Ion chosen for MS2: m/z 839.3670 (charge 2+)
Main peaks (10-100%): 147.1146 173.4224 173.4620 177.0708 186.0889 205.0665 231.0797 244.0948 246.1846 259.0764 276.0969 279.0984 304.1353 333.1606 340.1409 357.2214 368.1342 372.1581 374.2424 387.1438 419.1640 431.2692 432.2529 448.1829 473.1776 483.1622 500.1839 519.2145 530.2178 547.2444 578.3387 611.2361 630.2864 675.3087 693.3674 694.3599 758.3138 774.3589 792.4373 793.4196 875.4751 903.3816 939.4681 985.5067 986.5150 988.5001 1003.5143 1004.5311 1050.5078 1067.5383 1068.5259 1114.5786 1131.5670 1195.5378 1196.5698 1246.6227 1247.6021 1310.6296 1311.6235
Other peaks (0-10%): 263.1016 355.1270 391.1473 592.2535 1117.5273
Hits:
- M[Oxidation]GYDQQM[Oxidation]VDFGQVK, probability 0.99
PTMs: oxidation on M1 and oxidation on M7
Calculated monoisotopic mass: 1676.7174 Da
Precursor mass error: +1.2 ppm
Backbone bonds with an ion: 12 of 13
Protein: 2-hydroxyglutaryl-CoA dehydratase D-component (hgdB, D5RC19)
Location: 354-367
Taxon: Fusobacterium nucleatum
Observed mass: 1676.719 Da
Order not shown by the fragments: M1-G2
Fragment matches:
147.1146 y1
177.0708 a2
186.0889 int. GQ
205.0665 b2
244.0948 int. DQ
246.1846 y2
304.1353 b3-CH4SO
333.1606 int. FGQ
340.1409 a3
357.2214 y3-NH3
368.1342 b3
372.1581 int. DQQ
374.2424 y3
419.1640 b4-CH4SO
431.2692 y4
483.1622 b4
578.3387 y5
693.3674 y6
792.4373 y7
875.4751 y8-CH4SO
939.4681 y8
1050.5078 y9-NH3
1067.5383 y9
1246.6227 y11-CH4SO
1310.6296 y11
1311.6235 y11 iso1

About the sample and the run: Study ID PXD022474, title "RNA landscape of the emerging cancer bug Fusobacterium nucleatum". Origin (species): Fusobacterium nucleatum subsp. nucleatum ATCC 23726. The digest was prepared with trypsin. MS2 spectra: HCD, acquired on Orbitrap Fusion.